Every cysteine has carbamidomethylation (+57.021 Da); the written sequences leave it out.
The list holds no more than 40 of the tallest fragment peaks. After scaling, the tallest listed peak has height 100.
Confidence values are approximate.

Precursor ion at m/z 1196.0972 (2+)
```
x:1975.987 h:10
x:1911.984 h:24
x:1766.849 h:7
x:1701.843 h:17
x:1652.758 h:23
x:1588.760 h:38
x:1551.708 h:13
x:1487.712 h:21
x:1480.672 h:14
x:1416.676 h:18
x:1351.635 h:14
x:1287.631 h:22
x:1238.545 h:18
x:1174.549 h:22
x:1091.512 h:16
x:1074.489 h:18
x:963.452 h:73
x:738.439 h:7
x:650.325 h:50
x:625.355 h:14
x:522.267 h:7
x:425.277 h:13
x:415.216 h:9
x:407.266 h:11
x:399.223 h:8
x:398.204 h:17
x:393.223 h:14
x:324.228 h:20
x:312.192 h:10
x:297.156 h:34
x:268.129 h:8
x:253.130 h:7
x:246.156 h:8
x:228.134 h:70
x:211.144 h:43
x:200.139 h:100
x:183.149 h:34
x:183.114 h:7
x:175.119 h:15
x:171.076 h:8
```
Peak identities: y1 at 175.119, y2 at 246.156, y3 at 393.223, y4 at 522.267, y5 at 650.325, y8 at 963.452, y9 at 1091.512, y10 at 1238.545, y11 at 1351.635, y12 at 1480.672, y13 at 1551.708, y14 at 1652.758, y17 at 1975.987, b2 at 228.134, y9-NH3 at 1074.489, y10-CH4SO at 1174.549, y11-CH4SO at 1287.631, y12-CH4SO at 1416.676, y13-CH4SO at 1487.712, y14-CH4SO at 1588.760, y15-CH4SO at 1701.843, y17-CH4SO at 1911.984, b3-H2O at 297.156, b4-H2O at 398.204, a2 at 200.139, PI-CO internal at 183.149, PI internal at 211.144, TPI internal at 312.192, PII internal at 324.228, ISTP internal at 399.223, ITAE internal at 415.216, TPII internal at 425.277, PIITAE internal at 625.355
Sequences that fit:
1. NISTPIITAELM(ox)QPTDQEFAR | 0.99
Modifications: oxidation on M12 | Calculated monoisotopic mass: 2390.1788 Da | Error: +0.4 ppm | Bond coverage: 14 of 20 | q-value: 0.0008 | Organism: Spodoptera frugiperda | Residues the ladder does not order: N1-I2, S3-T4, P5-I7, P14-D16

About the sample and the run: The study's record names Spodoptera frugiperda and Trichoplusia ni. Sample details: strain: Sf21; material: cells; extract: tryptic peptides, high pH reversed-phase prefractionated; method: MaxQuant Andromeda peak list, HCD FTMS. Digestion protease: trypsin. Processing: isotope clusters collapsed and converted to charge 1; other peaks left as measured.